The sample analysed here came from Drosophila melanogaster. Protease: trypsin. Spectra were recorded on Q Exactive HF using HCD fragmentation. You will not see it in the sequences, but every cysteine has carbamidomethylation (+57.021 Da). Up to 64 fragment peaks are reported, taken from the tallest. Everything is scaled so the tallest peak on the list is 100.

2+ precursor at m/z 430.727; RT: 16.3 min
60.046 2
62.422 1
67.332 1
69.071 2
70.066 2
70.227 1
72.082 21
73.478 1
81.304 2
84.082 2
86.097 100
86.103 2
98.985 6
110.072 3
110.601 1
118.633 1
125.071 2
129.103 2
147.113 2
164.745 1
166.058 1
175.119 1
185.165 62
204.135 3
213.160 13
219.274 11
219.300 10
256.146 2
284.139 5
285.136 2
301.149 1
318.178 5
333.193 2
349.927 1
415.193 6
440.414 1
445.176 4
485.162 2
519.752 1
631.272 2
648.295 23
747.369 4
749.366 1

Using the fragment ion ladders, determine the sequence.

The precursor's neutral mass is 859.439 Da, given m/z 430.727 and charge 2+.

y fragments, read from the C-terminus, starting with one water and one proton (19.018):
y1 147.113: +128.095 = K
y2 204.135: +57.022 = G
y3 318.178: +114.043 = N
y? 648.295: +330.117 = residues not identified by this step
y? 747.369: +99.074 = V
Going from the last y ion to the whole peptide (MH+): 113.08 = L/I

Together the steps give LV[330.117 Da]NGK, with each open stretch written as its mass. Leu and Ile weigh the same, so both are written L.

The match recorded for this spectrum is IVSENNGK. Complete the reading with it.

330.117: SEN, 330.118 by calculation
Calculated mass 859.440 Da; observed 859.439 Da.

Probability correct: 95%
Fragment annotation:
86.10 immonium L/I
185.17 a2
648.30 y6
72.08 immonium V
213.16 b2
415.19 y4-17
318.18 y3
747.37 y7
204.14 y2
84.08 immonium K-17
631.27 y6-17
147.11 y1
129.10 y1-18
60.05 immonium S
301.15 y3-17